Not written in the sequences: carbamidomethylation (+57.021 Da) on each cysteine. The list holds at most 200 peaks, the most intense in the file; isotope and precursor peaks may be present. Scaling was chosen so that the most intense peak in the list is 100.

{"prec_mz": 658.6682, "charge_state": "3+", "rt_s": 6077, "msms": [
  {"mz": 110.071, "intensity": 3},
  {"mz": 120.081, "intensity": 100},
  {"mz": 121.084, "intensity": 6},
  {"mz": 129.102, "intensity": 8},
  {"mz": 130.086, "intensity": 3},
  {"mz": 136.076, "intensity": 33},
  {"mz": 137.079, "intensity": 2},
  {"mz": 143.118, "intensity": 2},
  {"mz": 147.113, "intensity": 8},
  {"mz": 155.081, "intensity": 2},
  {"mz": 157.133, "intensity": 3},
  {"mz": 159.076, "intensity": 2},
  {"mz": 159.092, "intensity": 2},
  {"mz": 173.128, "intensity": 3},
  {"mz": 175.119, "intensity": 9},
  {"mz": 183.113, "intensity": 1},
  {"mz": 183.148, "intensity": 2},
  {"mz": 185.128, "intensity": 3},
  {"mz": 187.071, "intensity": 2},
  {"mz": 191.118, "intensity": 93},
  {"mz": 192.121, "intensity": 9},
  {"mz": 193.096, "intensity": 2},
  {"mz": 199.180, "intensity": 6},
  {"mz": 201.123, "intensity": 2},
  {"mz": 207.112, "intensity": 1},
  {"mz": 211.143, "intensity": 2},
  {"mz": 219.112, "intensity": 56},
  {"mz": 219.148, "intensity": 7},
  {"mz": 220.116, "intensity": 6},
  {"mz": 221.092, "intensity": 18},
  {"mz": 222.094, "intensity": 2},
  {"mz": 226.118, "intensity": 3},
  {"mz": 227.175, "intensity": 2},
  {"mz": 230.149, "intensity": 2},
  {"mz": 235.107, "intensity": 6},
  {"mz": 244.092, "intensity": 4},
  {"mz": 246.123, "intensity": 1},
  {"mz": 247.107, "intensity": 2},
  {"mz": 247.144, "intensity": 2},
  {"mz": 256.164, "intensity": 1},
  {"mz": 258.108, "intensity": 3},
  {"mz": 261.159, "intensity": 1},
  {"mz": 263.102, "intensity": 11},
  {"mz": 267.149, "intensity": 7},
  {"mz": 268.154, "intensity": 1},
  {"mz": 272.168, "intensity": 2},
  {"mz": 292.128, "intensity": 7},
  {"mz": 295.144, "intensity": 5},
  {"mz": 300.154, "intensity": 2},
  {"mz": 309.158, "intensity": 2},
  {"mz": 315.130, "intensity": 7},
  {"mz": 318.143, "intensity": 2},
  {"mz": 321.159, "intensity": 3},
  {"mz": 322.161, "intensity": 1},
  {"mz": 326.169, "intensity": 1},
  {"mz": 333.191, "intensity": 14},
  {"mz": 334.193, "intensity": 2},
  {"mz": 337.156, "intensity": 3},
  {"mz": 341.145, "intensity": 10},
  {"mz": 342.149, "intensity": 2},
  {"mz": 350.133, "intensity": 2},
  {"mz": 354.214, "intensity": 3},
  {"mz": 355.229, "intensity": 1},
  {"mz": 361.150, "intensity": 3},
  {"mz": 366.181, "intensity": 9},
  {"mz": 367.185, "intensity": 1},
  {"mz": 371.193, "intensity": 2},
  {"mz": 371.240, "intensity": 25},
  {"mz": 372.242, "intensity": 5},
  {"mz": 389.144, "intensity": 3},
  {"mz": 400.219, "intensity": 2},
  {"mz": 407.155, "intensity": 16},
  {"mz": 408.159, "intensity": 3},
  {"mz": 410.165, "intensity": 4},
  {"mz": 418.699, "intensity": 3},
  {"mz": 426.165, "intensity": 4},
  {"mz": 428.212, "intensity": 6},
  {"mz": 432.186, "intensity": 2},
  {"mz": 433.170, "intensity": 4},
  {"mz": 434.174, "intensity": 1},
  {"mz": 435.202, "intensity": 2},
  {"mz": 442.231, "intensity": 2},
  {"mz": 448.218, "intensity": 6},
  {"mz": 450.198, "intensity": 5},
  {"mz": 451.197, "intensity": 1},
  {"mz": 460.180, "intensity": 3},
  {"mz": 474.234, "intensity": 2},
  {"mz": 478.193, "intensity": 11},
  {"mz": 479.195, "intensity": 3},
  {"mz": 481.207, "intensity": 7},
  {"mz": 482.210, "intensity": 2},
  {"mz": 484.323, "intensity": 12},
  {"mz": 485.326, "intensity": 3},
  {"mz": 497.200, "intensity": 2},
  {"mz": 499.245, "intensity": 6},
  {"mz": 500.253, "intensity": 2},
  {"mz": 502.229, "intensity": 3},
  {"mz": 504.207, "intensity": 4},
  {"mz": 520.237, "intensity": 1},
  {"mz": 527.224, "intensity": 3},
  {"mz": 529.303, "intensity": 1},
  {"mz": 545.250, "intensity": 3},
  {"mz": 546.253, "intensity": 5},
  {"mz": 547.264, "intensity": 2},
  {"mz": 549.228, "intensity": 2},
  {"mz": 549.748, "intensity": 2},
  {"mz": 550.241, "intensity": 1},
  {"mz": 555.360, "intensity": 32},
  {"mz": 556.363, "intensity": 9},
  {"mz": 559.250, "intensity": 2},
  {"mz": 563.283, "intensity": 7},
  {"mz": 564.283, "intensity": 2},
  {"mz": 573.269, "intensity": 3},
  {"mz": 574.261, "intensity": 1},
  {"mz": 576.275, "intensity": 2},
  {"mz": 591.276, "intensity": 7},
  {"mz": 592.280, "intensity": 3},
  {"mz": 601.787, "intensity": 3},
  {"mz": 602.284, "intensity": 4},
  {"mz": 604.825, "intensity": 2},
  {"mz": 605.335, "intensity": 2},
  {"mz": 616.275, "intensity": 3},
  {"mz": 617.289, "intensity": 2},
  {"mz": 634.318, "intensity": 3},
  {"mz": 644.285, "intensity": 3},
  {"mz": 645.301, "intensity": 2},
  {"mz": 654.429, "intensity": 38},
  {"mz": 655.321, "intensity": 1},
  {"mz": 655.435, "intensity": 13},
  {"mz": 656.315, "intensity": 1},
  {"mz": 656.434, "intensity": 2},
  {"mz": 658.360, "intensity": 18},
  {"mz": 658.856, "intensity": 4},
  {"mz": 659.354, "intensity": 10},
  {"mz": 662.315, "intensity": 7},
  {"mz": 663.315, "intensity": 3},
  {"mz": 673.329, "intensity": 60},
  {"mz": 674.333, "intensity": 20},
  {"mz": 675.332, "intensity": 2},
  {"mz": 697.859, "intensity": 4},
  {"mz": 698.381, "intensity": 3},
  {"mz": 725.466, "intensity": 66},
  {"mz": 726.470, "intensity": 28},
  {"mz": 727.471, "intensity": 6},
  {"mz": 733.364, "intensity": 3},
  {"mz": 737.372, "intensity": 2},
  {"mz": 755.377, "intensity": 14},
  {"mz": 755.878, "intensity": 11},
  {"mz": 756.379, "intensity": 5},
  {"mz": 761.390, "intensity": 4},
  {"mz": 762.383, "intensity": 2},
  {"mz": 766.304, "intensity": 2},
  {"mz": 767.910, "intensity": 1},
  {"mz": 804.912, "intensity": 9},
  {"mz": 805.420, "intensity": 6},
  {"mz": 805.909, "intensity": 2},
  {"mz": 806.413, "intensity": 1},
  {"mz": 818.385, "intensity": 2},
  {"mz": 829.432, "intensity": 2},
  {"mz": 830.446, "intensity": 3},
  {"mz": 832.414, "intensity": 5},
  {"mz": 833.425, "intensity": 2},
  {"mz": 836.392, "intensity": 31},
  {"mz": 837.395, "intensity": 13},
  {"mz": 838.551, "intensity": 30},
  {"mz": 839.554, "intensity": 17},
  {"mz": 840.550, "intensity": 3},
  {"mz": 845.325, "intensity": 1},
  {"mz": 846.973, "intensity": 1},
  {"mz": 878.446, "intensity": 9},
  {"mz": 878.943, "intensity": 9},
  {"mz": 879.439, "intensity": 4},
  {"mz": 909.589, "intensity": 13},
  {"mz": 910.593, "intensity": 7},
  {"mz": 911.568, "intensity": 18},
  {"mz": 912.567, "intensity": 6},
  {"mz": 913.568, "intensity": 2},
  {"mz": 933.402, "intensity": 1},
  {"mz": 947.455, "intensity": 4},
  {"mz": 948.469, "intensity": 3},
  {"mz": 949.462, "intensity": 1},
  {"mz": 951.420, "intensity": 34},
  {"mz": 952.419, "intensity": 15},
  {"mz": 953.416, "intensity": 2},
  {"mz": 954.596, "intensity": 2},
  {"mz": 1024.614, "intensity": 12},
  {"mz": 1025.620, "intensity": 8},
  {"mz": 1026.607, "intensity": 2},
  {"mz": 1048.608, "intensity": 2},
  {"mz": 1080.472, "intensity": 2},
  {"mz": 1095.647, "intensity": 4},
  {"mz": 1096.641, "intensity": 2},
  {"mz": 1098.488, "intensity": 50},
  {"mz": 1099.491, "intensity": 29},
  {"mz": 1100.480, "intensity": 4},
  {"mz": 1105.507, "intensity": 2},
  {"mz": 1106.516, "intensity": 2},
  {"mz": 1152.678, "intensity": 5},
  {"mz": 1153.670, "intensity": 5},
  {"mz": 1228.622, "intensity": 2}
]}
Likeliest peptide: AFFVDADCHPQTIALIR
Est. probability: 0.90
Other candidates: nothing close
Calculated mass: 1972.9829 Da; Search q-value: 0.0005; Observed mass: 1972.983 Da
Fragment ions: 175.119 y1, 911.568 y8, 697.859 y12^2, 755.377 y13^2, 804.912 y14^2, 878.446 y15^2, 219.112 b2, 366.181 b3, 191.118 a2, 110.071 immonium H, 120.081 immonium F, 121.084 immonium F 13C, 192.121 a2 13C, 220.116 b2 13C, 367.185 b3 13C, 755.878 y13^2 13C, 756.379 y13^2 13C2, 805.420 y14^2 13C, 878.943 y15^2 13C, 879.439 y15^2 13C2, 912.567 y8 13C, 913.568 y8 13C2
Another precursor seems to contribute: YGADALAVAIPVR/2 at m/z 658.37, with 221.092 b2, 292.128 b3, 371.240 y3, 407.155 b4, 478.193 b5, 484.323 y4, 555.360 y5, 591.276 b6, 654.429 y6, 662.315 b7, 725.466 y7, 832.414 b9, 838.551 y8, 909.589 y9, 1024.614 y10, 1095.647 y11, 1152.678 y12

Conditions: The digesting enzyme was trypsin. Instrument: Orbitrap Exploris 480; fragmentation: HCD.